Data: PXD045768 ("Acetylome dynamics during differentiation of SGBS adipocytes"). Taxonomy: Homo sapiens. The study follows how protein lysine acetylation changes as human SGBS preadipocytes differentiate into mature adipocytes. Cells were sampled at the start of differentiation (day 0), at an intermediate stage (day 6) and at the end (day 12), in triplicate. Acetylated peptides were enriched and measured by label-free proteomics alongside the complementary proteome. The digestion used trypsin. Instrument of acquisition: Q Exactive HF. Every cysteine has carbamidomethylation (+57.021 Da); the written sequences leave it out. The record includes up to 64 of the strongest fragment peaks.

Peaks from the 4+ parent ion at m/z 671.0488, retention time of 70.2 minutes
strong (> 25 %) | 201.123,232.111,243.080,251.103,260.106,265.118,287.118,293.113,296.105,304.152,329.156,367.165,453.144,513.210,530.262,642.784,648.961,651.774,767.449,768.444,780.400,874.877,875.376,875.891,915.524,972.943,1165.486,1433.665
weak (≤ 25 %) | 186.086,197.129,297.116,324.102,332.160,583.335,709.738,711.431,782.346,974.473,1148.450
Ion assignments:
* 287.118 = y2 +HM
* 513.210 = y4 +PE
* 1165.486 = y9
* 651.774 = y10^2+ +H
* 874.877 = y14^2+
* 972.943 = y16^2+ +PV
* 648.961 = y16^3+
* 260.106 = b2 +VC
* 1148.450 = y9-NH3
* 232.111 = a2
* 453.144 = int CYE
* 530.262 = int PVGEF
* 875.376 = y14^2+ 13C
Best candidate: VCYEGQPVGEFIHCLQNHPEHM
Probability correct: 0.90
Modified residues: only the fixed ones
Precursor error: +1.5 ppm
Matched intensity: 44%
Source protein: Glycerol-3-phosphate dehydrogenase [NAD(+)], cytoplasmic (GPD1, P21695)
Precursor neutral mass: 2680.166 Da